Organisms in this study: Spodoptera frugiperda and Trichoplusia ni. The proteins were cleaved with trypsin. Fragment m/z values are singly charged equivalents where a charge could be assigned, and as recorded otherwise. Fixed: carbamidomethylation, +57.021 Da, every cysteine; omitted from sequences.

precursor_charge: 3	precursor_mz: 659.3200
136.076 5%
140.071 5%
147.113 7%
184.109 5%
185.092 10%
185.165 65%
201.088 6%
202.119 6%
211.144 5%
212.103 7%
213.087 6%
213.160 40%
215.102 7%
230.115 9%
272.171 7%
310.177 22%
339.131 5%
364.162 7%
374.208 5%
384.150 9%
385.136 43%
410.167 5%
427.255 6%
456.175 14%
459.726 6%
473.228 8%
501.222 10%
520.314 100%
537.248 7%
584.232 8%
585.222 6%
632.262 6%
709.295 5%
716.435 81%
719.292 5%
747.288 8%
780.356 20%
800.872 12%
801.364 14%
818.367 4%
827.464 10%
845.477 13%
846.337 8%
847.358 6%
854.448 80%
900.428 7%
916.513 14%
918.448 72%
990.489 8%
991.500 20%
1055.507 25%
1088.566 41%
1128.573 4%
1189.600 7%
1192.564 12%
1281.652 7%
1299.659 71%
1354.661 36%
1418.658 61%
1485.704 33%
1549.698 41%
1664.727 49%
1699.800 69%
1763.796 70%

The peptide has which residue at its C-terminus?
Arginine [R].

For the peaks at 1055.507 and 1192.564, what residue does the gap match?
Delta = 137.057; match: histidine (H) (residue mass 137.059).

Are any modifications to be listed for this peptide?
Yes, the peptide is modified: oxidation on M17.

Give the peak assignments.
* 212.103 = y3 2+ +TM[+15.9949]R
* 537.248 = y5 +GG
* 918.448 = y9
* 459.726 = y9 2+
* 1055.507 = y10 +H
* 1192.564 = y11 +H
* 1418.658 = y13 +PE
* 1549.698 = y14 +M
* 1664.727 = y15 +D
* 1763.796 = y16 +V
* 213.160 = b2 +LV
* 427.255 = b4 +VD
* 854.448 = y9-CH4SO
* 900.428 = y9-H2O
* 1128.573 = y11-CH4SO
* 1354.661 = y13-CH4SO
* 1485.704 = y14-CH4SO
* 1699.800 = y16-CH4SO
* 185.165 = a2
* 364.162 = int(PEH)
* 501.222 = int(PEHH)

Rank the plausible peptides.
LVVDMPEHHPGNLGGTM[+15.9949]R
Conf.: very strong

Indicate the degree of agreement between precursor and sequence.
Calculated m/z: 659.3207; error: -1.1 ppm.

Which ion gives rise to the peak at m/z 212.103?
At m/z 212.103: y3 2+, corresponding to the last 3 residues (TMR), charge 2+.

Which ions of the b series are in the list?
b2 and b4.

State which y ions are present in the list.
y3, y5, y9, y10, y11, y13, y14, y15 and y16.